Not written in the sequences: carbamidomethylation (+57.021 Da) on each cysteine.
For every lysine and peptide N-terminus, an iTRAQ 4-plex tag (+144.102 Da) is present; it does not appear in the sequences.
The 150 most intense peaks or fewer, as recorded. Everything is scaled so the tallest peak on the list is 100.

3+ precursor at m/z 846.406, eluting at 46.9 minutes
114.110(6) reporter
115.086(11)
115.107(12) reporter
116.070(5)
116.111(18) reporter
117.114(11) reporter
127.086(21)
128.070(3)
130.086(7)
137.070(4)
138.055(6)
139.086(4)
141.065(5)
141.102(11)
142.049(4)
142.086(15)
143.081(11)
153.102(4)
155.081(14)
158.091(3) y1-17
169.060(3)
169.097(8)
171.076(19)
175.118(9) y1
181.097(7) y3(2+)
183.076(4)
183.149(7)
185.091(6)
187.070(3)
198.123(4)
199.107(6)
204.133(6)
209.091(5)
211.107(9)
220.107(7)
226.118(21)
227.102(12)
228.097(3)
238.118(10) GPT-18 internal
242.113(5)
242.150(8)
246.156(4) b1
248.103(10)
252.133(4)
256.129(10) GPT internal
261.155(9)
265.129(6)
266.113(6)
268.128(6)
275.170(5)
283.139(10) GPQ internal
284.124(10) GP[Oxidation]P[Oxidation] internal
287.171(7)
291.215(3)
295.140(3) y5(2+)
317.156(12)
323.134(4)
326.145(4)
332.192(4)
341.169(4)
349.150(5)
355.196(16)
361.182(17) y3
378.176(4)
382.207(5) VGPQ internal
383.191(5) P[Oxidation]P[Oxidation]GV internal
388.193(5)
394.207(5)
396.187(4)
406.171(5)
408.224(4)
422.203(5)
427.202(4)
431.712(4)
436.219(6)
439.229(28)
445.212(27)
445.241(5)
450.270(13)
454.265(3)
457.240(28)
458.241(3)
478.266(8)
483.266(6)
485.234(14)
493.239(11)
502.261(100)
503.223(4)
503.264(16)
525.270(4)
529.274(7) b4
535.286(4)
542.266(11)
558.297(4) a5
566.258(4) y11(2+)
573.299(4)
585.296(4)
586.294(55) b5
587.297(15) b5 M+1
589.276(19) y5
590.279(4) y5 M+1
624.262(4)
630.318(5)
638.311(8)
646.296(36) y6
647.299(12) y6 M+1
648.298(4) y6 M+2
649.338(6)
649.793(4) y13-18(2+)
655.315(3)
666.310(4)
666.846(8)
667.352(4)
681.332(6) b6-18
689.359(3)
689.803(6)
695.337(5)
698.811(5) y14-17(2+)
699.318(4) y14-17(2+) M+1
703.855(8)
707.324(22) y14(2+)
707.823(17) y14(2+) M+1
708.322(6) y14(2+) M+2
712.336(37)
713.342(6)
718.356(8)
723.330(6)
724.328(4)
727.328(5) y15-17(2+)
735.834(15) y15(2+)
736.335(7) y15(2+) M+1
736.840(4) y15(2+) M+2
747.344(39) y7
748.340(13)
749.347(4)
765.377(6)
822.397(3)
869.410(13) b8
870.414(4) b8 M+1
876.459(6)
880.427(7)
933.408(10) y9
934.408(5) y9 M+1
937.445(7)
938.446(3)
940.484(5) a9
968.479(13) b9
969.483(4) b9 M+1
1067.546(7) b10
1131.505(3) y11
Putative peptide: TGP[Oxidation]P[Oxidation]GP[Oxidation]P[Oxidation]GVVGPQGPTGETGPMGER
Chance of being right: 70%
Precursor neutral mass: 2536.196 Da

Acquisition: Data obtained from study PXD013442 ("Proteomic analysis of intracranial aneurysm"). Organism of origin: Homo sapiens. Pooled tissue disrupted in liquid nitrogen, lysed in 0.5% SDS/100 mM TEAB, BCA assay; serum pooled and depleted with MARS-14 column; iTRAQ labelling; LC-MS/MS on LTQ Orbitrap. Recorded for this sample: material: brain vessel tissue; groups in itraq mix: control and three intracranial aneurysm subgroups (pooled). Digestion enzyme: trypsin. Instrument = LTQ Orbitrap; fragmentation = HCD.